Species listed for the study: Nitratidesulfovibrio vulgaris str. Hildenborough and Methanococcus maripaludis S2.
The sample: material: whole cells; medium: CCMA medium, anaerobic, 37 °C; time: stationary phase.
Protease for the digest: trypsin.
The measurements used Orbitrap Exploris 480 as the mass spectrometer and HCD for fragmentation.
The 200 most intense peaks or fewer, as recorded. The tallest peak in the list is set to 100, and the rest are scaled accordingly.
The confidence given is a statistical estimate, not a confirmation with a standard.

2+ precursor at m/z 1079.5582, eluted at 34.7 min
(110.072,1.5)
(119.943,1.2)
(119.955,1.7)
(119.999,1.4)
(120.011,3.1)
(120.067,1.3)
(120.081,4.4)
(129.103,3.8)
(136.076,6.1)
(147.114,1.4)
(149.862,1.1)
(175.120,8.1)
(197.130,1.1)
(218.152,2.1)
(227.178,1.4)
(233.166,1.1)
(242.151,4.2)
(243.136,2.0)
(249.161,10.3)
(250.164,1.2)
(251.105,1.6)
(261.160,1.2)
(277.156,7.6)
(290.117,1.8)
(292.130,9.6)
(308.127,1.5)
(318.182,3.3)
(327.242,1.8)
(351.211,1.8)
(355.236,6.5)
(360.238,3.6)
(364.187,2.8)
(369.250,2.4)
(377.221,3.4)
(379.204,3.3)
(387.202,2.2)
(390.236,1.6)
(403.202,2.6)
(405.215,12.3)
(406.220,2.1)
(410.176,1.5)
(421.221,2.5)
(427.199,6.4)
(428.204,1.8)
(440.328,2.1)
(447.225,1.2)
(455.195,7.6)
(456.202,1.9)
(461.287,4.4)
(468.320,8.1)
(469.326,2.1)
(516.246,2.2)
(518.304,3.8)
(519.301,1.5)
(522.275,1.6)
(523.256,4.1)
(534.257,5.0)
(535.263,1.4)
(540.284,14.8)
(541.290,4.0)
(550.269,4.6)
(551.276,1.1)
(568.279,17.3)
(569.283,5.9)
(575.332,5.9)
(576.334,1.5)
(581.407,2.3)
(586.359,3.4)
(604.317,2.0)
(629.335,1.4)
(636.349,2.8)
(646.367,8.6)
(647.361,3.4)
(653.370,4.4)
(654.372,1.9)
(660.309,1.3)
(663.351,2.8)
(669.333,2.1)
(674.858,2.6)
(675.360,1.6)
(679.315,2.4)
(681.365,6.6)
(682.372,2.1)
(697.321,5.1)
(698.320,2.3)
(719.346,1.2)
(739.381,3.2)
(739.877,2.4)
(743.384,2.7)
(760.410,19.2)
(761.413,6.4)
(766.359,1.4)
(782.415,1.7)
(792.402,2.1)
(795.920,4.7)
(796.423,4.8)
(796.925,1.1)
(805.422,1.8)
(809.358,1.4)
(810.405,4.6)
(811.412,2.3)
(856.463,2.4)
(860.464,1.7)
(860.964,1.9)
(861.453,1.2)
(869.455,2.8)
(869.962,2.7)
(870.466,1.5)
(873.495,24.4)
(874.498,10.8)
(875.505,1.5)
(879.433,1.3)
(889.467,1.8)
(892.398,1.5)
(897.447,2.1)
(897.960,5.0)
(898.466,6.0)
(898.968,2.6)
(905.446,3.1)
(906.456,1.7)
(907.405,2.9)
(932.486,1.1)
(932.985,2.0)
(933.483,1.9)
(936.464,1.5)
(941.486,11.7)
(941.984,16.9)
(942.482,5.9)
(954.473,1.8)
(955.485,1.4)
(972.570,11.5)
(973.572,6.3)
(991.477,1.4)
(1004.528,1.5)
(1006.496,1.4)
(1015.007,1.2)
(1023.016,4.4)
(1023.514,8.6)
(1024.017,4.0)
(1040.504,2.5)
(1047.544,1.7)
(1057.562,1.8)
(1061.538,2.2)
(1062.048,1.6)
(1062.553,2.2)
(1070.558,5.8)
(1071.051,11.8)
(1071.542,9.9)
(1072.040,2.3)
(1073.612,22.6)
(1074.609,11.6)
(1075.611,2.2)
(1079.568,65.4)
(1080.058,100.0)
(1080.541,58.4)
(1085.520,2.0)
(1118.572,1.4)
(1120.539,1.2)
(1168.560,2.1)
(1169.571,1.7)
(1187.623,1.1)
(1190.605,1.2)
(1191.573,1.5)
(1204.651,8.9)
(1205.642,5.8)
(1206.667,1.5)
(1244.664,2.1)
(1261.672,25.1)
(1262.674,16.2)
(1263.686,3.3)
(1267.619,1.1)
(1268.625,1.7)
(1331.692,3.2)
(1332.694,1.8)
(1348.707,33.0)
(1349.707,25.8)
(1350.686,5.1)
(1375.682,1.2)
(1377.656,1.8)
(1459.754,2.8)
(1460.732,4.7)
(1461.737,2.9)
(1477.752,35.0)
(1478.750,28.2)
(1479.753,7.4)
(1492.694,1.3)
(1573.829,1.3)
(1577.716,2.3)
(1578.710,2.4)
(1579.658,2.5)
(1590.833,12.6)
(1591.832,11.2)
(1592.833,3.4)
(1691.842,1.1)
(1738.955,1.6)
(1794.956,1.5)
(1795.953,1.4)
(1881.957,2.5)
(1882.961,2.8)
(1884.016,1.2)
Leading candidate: IYSGFIESGMTVLNANTGKR (prob. 99%)
Modifications: none
Chemical formula: C94H152N26O30S
Calculated monoisotopic mass: 2157.0888 Da
Matched intensity: 60%
Bond coverage: 18 of 19
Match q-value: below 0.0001
Source protein: Elongation factor G (fusA, Q72CI3)
Protein positions: 331-350
Fragment assignments:
* 120.081 = imm. F
* 136.076 = imm. Y
* 175.120 = y1
* 233.166 = int. FI-CO
* 243.136 = int. IE
* 249.161 = a2
* 250.164 = a2 13C
* 251.105 = int. YS
* 261.160 = int. FI
* 277.156 = b2
* 290.117 = int. GMT
* 292.130 = int. SGF
* 308.127 = int. YSG
* 318.182 = int. GFI
* 360.238 = y3
* 364.187 = b3
* 403.202 = b4-H2O
* 405.215 = int. SGFI
* 406.220 = int. SGFI 13C
* 447.225 = int. GFIE
* 455.195 = int. YSGF
* 456.202 = int. YSGF 13C
* 461.287 = y4
* 540.284 = a5
* 541.290 = a5 13C
* 550.269 = b5-H2O
* 551.276 = b5-H2O 13C
* 568.279 = b5
* 569.283 = b5 13C
* 575.332 = y5
* 576.334 = y5 13C
* 629.335 = y6-NH3
* 646.367 = y6
* 653.370 = a6
* 654.372 = a6 13C
* 663.351 = b6-H2O
* 674.858 = y13++
* 675.360 = y13++ 13C
* 681.365 = b6
* 682.372 = b6 13C
* 739.381 = y14++
* 739.877 = y14++ 13C
* 743.384 = y7-NH3
* 760.410 = y7
* 761.413 = y7 13C
* 782.415 = a7
* 792.402 = b7-H2O
* 795.920 = y15++
* 796.423 = y15++ 13C
* 796.925 = y15++ 13C2
* 810.405 = b7
* 811.412 = b7 13C
* 856.463 = y8-NH3
* 869.455 = y16++
* 869.962 = y16++ 13C
* 870.466 = y16++ 13C2
* 873.495 = y8
* 874.498 = y8 13C
* 875.505 = y8 13C2
* 879.433 = b8-H2O
* 897.447 = b8
* 897.960 = y17++
* 898.466 = y17++ 13C
* 898.968 = y17++ 13C2
* 932.486 = y18-H2O++
* 932.985 = y18-H2O++ 13C
* 933.483 = y18-H2O++ 13C2
* 941.486 = y18++
* 941.984 = y18++ 13C
* 942.482 = y18++ 13C2
* 972.570 = y9
* 973.572 = y9 13C
* 1023.016 = y19++
* 1023.514 = y19++ 13C
* 1024.017 = y19++ 13C2
* 1070.558 = precursor-H2O++
* 1071.051 = precursor-NH3++
* 1073.612 = y10
* 1074.609 = y10 13C
* 1075.611 = y10 13C2
* 1187.623 = y11-NH3
* 1204.651 = y11
* 1261.672 = y12
* 1262.674 = y12 13C
* 1263.686 = y12 13C2
* 1267.619 = b12-H2O
* 1268.625 = b12-H2O 13C
* 1331.692 = y13-NH3
* 1332.694 = y13-NH3 13C
* 1348.707 = y13
* 1349.707 = y13 13C
* 1459.754 = y14-H2O
* 1460.732 = y14-NH3
* 1461.737 = y14-NH3 13C
* 1477.752 = y14
* 1478.750 = y14 13C
* 1479.753 = y14 13C2
* 1590.833 = y15
* 1591.832 = y15 13C
* 1592.833 = y15 13C2
* 1881.957 = y18
* 1882.961 = y18 13C